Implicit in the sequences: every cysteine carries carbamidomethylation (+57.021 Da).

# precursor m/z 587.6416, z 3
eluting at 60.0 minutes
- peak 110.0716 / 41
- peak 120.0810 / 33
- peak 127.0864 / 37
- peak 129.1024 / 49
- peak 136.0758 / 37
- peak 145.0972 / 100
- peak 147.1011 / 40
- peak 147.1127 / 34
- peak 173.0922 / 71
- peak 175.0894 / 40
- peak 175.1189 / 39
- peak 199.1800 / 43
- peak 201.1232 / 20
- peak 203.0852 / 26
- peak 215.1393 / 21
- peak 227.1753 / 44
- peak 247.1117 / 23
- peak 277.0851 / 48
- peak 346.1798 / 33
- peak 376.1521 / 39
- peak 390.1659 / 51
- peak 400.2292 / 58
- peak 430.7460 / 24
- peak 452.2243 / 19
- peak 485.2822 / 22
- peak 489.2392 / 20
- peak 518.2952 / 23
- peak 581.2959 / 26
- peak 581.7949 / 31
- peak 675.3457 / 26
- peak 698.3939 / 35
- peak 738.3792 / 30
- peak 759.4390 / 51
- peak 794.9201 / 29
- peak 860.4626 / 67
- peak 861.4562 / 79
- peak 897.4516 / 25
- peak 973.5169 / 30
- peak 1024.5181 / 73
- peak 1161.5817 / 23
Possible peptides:
1. TAIGSGLHYYGLQPGAR (99%)
Chemical formula: C79H121N23O23; Mass error: +1.4 ppm; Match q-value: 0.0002; Protein match: Long-chain-fatty-acid--CoA ligase (A0A3Q7EN83); Stretches of unproven order: T1-A2, G4-L7, G11-Q13, P14-A16
Fragment annotation:
175.1189 y1
400.2292 y4
698.3939 y7
861.4562 y8
1024.5181 y9
1161.5817 y10
581.2959 y10^2
738.3792 y14^2
794.9201 y15^2
173.0922 b2
145.0972 a2
110.0716 imm. H
136.0758 imm. Y
581.7949 y10^2 iso1

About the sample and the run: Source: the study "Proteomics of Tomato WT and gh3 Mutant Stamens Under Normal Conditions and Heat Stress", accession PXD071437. This one is from Solanum lycopersicum. Conditions of this sample: strain: Micro-Tom; material: stamens from 10 mm floral buds. Proteins were proteolysed with trypsin. Run on Q Exactive.